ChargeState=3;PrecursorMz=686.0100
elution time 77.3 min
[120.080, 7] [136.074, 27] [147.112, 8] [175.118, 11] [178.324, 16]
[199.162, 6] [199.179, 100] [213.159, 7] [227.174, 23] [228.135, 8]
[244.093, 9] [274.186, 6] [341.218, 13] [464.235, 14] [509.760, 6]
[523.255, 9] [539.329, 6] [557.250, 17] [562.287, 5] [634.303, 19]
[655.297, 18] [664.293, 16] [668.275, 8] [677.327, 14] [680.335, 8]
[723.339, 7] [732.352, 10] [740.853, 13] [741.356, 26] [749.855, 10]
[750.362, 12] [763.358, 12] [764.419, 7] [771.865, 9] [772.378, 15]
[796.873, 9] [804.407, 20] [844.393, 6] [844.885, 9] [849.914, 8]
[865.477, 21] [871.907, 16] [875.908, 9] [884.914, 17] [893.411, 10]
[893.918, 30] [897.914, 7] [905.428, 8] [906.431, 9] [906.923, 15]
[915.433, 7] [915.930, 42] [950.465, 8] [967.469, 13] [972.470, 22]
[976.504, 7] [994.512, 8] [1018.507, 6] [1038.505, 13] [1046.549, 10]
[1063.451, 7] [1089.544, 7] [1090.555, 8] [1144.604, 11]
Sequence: IINEPTAAAIAYGLGEATEK plus an aluminium ion in place of three protons (+23.958 Da), site not determined [uncertain, 40%]
Ions assigned:
ion	m/z
Imm-Y	136.074
y1	147.112
a2	199.179
b2	227.174
internal-GLG	228.135
b3	341.218
y6	634.303
precursor-NH3^3+	680.335
b7	763.358
y8	804.407
b9	905.428
y18^2+	915.433
y9	967.469
b10	1018.507
y10	1038.505
b11	1089.544
b11 isotope	1090.555

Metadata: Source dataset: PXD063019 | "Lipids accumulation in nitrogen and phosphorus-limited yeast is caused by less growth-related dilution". Species listed for the study: Yarrowia lipolytica and Rhodotorula toruloides. Sample conditions: strain: IFO0880; material: cells; method: label-free data-dependent acquisition, Orbitrap Fusion Lumos. The sample was digested using trypsin. The experiment used HCD for fragmentation.